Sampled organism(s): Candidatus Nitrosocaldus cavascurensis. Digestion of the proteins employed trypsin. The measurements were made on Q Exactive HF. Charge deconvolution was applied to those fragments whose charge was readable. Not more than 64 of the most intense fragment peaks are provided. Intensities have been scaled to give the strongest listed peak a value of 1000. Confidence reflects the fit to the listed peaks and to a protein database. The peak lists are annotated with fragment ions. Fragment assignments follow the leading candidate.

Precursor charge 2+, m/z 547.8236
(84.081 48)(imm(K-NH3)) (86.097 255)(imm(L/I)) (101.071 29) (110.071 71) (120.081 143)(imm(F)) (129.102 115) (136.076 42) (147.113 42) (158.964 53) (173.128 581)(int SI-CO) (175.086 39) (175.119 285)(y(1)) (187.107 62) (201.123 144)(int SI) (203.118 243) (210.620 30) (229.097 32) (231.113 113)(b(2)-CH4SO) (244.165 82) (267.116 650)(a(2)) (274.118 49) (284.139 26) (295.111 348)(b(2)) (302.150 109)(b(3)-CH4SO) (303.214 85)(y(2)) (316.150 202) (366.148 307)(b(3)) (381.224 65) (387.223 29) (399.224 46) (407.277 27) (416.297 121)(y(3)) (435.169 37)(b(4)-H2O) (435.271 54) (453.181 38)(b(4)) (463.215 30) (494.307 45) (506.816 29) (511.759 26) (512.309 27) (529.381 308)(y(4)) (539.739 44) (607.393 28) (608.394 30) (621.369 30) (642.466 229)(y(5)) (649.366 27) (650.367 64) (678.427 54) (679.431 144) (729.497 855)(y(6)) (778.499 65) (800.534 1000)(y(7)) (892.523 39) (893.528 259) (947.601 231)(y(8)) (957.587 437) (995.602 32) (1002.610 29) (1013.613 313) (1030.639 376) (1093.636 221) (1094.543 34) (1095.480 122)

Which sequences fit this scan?
M[Oxidation]FASILLKR [near certain, 99%]